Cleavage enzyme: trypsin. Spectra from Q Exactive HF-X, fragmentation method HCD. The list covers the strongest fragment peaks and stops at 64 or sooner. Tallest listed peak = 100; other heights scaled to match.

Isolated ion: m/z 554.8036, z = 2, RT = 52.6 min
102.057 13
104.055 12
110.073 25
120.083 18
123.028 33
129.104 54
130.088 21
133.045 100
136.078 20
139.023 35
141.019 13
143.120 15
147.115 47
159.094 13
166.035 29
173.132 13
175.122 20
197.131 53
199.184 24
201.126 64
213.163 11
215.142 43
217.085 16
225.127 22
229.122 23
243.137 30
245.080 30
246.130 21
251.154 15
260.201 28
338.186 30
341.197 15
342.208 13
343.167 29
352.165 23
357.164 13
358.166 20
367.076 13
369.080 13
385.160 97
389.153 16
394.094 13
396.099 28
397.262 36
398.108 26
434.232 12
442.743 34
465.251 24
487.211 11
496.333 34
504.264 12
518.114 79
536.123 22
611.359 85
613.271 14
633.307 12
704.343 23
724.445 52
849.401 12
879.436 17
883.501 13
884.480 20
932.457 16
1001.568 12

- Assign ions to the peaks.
  147.115 y(1)
260.201 y(2)
397.262 y(3)
496.333 y(4)
611.359 y(5)
724.445 y(6)
884.480 y(7)
442.743 y(7)++
225.127 b(2)
385.160 b(3)
613.271 b(5)
849.401 b(7)
129.104 y(1)-H2O
130.088 y(1)-NH3
434.232 y(7)-NH3++
197.131 a(2)
357.164 a(3)
352.165 DVH internal
389.153 C[Carbamidomethyl]LD internal
465.251 LDVH internal
110.073 H immonium
133.045 C(cam) immonium

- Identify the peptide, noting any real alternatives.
  #1 [Gln->pyro-Glu]-QLC[Carbamidomethyl]LDVHLK (secure, 99%)

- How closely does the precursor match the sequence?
  The computed m/z is 554.7946; the error is therefore +16.2 ppm.